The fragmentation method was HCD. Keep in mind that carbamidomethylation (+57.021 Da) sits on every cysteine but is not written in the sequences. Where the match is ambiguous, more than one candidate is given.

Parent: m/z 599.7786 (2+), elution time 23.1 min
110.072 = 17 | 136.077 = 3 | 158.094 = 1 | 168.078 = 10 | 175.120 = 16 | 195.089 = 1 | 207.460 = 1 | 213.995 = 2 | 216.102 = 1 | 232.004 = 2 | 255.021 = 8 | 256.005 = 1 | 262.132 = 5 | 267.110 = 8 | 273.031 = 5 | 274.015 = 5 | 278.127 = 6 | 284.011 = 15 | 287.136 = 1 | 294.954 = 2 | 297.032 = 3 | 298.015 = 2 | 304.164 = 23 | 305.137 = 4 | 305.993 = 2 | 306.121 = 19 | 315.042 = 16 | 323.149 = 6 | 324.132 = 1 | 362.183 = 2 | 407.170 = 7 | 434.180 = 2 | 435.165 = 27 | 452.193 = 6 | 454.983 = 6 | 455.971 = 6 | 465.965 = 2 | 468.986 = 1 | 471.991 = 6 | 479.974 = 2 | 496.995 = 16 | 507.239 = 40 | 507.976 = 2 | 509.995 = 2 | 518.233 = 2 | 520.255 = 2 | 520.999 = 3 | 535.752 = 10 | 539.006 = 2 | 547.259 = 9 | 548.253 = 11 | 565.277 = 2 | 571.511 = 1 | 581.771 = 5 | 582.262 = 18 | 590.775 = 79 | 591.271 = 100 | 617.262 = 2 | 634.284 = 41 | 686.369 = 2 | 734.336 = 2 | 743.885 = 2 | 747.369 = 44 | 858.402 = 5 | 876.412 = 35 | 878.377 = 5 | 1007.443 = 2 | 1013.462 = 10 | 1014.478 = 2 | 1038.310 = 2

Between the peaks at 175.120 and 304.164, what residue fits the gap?
It works out to 129.044, which fits glutamate (E) (residue mass 129.043).

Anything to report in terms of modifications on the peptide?
No, none.

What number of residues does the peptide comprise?
A total of 10 residues.

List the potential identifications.
QGHELSNEER (confidence 0.99)

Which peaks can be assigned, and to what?
110.072,imm H
158.094,a2
168.078,b2-H2O
175.120,y1
195.089,int GH
267.110,int HE
287.136,y2-NH3
304.164,y2
305.137,b3-H2O
306.121,b3-NH3
323.149,b3
324.132,int GHE
434.180,b4-H2O
435.165,b4-NH3
452.193,b4
507.239,y8 2+
535.752,y9 2+
548.253,b5-NH3
565.277,b5
590.775,prec-H2O 2+
591.271,prec-NH3 2+
617.262,y5-NH3
634.284,y5
747.369,y6
858.402,y7-H2O
876.412,y7
878.377,b8-NH3

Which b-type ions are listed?
b3, b4 and b5.

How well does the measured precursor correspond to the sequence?
Expected m/z 599.7760; deviation +4.4 ppm.